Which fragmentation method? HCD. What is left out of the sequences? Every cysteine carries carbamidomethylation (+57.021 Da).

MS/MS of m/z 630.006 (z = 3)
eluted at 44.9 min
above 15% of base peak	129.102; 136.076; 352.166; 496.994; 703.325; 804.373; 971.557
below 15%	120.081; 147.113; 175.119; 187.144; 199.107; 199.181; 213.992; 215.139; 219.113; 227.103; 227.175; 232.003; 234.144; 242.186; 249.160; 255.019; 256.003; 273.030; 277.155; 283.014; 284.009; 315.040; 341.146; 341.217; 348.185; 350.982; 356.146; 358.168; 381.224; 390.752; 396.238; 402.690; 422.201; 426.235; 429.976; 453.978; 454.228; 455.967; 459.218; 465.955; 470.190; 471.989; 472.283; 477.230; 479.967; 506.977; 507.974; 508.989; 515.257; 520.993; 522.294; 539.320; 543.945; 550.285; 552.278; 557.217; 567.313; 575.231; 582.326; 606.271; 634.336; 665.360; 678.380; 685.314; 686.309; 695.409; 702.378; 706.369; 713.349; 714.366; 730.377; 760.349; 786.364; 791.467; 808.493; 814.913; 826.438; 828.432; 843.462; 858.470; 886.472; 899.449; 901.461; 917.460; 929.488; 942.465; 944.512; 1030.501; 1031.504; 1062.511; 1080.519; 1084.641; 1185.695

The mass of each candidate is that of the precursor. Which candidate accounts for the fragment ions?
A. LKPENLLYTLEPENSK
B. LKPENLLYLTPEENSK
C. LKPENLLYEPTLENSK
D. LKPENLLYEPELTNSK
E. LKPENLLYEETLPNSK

Option B. Matches among the b and y ions: 14 for A, 18 for B, 11 for C, 10 for D and 10 for E.

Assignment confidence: 99%
Identified fragments:
129.102: y1-H2O
136.076: Imm-Y
147.113: y1
187.144: int LT-CO
199.107: int TP
199.181: int LL-CO
215.139: int LT
227.103: int PE
227.175: int LL
234.144: y2
242.186: b2
249.160: int LY-CO
277.155: int LY
341.146: int PEN
341.217: int NLL
348.185: y3
352.166: y6++
356.146: int PEE
396.238: b7-NH3++
402.690: y7++
454.228: int PENL
459.218: y4-H2O
470.190: int PEEN
477.230: y4
557.217: int PEENS
567.313: int PENLL
582.326: b5
606.271: y5
678.380: b6-NH3
685.314: y6-H2O
695.409: b6
703.325: y6
730.377: int PENLLY
786.364: y7-H2O
791.467: b7-NH3
804.373: y7
808.493: b7
814.913: y14-H2O++
899.449: y8-H2O
917.460: y8
944.512: precursor++
971.557: b8
1062.511: y9-H2O
1080.519: y9
1084.641: b9
1185.695: b10